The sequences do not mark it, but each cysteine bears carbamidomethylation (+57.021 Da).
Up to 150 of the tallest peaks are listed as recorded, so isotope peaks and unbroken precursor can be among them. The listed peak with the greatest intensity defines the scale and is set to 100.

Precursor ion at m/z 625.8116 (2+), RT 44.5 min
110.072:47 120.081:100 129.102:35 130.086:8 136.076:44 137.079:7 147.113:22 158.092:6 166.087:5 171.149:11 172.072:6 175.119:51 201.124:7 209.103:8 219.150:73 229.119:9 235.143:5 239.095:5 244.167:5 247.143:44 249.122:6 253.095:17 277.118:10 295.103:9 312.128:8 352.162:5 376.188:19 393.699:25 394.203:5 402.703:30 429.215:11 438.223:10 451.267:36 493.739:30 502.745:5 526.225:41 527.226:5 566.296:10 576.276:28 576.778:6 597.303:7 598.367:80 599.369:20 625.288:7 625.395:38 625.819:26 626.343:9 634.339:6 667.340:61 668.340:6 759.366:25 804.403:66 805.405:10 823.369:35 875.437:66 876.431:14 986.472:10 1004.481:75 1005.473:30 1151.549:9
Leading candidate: VFEAHTDYIR
ID confidence: 0.99
Formula: C57H83N15O17 | Mass error: -0.4 ppm | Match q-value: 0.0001 | Neutral mass: 1249.609 Da | Order not fixed by the main ion series: Y8-I9
Annotation: immonium H at 110.072; immonium F at 120.081; immonium Y at 136.076; immonium Y isotope at 137.079; y1-NH3 at 158.092; y1 at 175.119; internal AH at 209.103; a2 at 219.150; b2 at 247.143; internal FE-CO at 249.122; internal FE at 277.118; b3 at 376.188; y6-H2O²⁺ at 393.699; y6-H2O²⁺ isotope at 394.203; y6²⁺ at 402.703; b4-H2O at 429.215; y7²⁺ at 438.223; y3 at 451.267; y8-H2O²⁺ at 493.739; y8²⁺ at 502.745; y4 at 566.296; y9²⁺ at 576.276; y9²⁺ isotope at 576.778; y5 at 667.340; y5 isotope at 668.340; y6 at 804.403; y6 isotope at 805.405; y7 at 875.437; y8-H2O at 986.472; y8 at 1004.481; y9 at 1151.549

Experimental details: The sample was sourced from Solanum lycopersicum. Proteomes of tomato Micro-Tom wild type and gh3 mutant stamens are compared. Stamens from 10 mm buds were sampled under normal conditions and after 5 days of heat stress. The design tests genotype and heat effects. Conditions of this sample: strain: Micro-Tom; material: stamens from 10 mm floral buds. Enzyme: trypsin. Acquisition instrument: Q Exactive.